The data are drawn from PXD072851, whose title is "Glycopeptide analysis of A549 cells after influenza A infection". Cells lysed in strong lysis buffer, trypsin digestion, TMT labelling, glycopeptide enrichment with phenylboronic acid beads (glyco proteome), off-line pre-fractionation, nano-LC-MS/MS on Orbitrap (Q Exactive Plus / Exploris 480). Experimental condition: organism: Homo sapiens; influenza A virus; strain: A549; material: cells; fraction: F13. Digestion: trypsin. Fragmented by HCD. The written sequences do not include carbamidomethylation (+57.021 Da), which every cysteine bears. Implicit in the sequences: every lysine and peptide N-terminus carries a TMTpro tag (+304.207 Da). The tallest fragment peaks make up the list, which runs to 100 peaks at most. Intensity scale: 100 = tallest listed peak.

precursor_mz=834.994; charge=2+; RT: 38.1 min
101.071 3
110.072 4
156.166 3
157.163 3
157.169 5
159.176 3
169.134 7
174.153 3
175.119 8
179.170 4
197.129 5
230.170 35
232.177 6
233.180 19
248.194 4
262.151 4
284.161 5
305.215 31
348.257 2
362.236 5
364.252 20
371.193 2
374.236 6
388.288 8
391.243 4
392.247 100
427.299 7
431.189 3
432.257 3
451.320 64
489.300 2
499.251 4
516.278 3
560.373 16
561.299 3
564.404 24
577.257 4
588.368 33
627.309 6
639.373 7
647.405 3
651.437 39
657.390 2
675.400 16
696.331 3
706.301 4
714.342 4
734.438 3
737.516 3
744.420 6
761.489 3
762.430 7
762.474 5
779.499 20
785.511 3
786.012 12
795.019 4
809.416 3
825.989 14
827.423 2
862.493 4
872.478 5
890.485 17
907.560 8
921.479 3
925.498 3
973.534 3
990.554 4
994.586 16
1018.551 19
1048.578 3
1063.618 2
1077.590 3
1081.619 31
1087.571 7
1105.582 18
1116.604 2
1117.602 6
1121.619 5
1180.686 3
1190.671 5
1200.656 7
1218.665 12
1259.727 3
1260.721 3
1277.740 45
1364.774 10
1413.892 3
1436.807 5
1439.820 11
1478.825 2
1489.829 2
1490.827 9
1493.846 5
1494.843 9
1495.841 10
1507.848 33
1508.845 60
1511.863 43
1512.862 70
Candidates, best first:
#1 SPVSSQQSLK | 99%
Chemical formula: C60[13C]14H127N15[15N]4O23 | Intensity explained: 58% | Bonds covered: 9 of 9 | From protein: GRIP and coiled-coil domain-containing protein 2 (GCC2, Q8IWJ2) | Position in protein: 1483-1492
Fragment matches: 451.32 y1 +K; 564.40 y2 +L; 651.44 y3 +S; 779.50 y4 +Q; 907.56 y5 +Q; 994.59 y6 +S; 1081.62 y7 +S; 1180.69 y8 +V; 1277.74 y9 +P; 639.37 y9 2+; 392.25 b1 +S; 489.30 b2 +P; 588.37 b3 +V; 675.40 b4 +S; 762.43 b5 +S; 890.49 b6 +Q; 1018.55 b7 +Q; 1105.58 b8 +S; 1218.67 b9 +L; 761.49 y4-H2O; 762.47 y4-NH3; 1259.73 y9-H2O; 1260.72 y9-NH3; 657.39 b4-H2O; 744.42 b5-H2O; 872.48 b6-H2O; 1087.57 b8-H2O; 1200.66 b9-H2O; 364.25 a1; 560.37 a3; 647.41 a4; 734.44 a5; 862.49 a6; 990.55 a7; 1077.59 a8; 1190.67 a9; 825.99 p-H2O 2+; 169.13 internal-PV-CO; 197.13 internal-PV; 284.16 internal-PVS; 371.19 internal-PVSS; 431.19 internal-SSQQ; 499.25 internal-PVSSQ; 627.31 internal-PVSSQQ; 101.07 Imm-Q; 305.22 tag ion